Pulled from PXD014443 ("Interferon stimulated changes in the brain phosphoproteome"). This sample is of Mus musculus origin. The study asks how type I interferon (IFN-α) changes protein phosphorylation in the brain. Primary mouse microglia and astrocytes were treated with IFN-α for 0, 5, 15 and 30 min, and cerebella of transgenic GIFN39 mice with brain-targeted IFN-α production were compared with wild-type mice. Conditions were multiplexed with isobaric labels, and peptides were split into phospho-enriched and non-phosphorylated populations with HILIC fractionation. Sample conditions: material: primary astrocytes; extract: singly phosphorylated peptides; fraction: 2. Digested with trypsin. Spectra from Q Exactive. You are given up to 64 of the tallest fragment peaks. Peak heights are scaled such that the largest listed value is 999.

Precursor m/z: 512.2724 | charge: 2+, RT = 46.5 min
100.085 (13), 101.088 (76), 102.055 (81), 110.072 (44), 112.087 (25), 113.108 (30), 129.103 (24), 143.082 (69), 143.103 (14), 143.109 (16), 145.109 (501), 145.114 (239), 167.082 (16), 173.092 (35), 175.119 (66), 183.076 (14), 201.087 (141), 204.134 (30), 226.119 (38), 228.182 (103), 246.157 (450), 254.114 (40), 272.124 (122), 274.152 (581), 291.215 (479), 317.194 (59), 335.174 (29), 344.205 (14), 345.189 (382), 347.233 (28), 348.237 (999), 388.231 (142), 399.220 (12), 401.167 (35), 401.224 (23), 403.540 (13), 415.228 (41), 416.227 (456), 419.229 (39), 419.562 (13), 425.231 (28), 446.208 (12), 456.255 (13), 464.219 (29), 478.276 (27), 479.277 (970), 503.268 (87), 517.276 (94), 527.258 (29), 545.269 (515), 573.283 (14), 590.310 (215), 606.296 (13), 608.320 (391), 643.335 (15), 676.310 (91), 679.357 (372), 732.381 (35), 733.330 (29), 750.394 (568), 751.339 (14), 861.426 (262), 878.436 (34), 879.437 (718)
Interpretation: [+144.1021]-EAAEMGK[+144.1021]
Assignment confidence: 99%
Formula: C37[13C]6H74N10[15N]2O14S
Calculated mass: 1022.5310 Da
Precursor error: -0.8 ppm
Bond coverage: 6 of 6
Precursor neutral mass: 1022.530 Da
Order not fixed by the main ion series: none
Explained peaks: 102.055 imm(E), 143.082 int AA, 145.109 whole tag, 173.092 int AE-28, 183.076 int AE-18, 201.087 int AE, 246.157 a1, 254.114 int AAE-18, 272.124 int AAE, 274.152 b1, 291.215 y1, 317.194 a2, 345.189 b2, 348.237 y2, 388.231 a3, 416.227 b3, 479.277 y3, 503.268 precursor-18^2+, 517.276 a4, 527.258 b4-18, 545.269 b4, 590.310 y4-18, 608.320 y4, 676.310 b5, 679.357 y5, 732.381 y6-18, 733.330 b6, 750.394 y6